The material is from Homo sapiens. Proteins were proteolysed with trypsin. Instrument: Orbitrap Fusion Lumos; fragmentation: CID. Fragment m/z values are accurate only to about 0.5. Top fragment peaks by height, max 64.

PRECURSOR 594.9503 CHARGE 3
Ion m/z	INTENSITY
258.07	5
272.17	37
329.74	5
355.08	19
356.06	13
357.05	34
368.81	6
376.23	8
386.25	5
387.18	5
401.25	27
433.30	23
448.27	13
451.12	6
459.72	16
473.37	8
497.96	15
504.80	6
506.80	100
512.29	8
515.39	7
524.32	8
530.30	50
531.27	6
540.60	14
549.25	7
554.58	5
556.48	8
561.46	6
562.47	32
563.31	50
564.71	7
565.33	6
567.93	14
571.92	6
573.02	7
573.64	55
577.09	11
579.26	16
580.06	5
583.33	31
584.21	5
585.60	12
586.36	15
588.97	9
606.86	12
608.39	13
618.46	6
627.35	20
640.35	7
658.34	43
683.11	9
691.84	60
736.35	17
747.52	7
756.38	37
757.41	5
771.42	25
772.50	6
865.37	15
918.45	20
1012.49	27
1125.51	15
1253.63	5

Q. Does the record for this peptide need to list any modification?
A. Yes, it has a TMT 6/10/11-plex tag on the N-terminus, carbamidomethylation on C3 and oxidation on M6.

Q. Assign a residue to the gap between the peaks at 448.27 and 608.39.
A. The gap equals 160.12 and corresponds to cysteine (C) with carbamidomethylation, which has a residue mass of 160.03.

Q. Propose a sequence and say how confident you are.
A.
#1 [TMT6plex]-AFC[Carbamidomethyl]QEM[Oxidation]LQEEPR [almost certain, 99%]

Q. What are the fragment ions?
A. y2 272.17; y5²⁺ 329.74; y6²⁺ 386.25; y3 401.25; b5²⁺ 433.30; b2 448.27; y7²⁺ 459.72; b6-H2O²⁺ 497.96; b6²⁺ 506.80; y4-H2O 512.29; y8-H2O²⁺ 515.39; y8²⁺ 524.32; y4 530.30; y4 isotope 531.27; b7²⁺ 563.31; y9-H2O²⁺ 579.26; b3 608.39; b8-H2O²⁺ 618.46; b8²⁺ 627.35; y5-H2O 640.35; y5 658.34; b9-H2O²⁺ 683.11; b9²⁺ 691.84; b4 736.35; b10-H2O²⁺ 747.52; b10²⁺ 756.38; y6 771.42; y6 isotope 772.50; b5 865.37; y7 918.45; b6 1012.49; b7 1125.51; b8 1253.63

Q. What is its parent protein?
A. Retinol dehydrogenase 14 (RDH14, Q9HBH5), residues 124 to 135.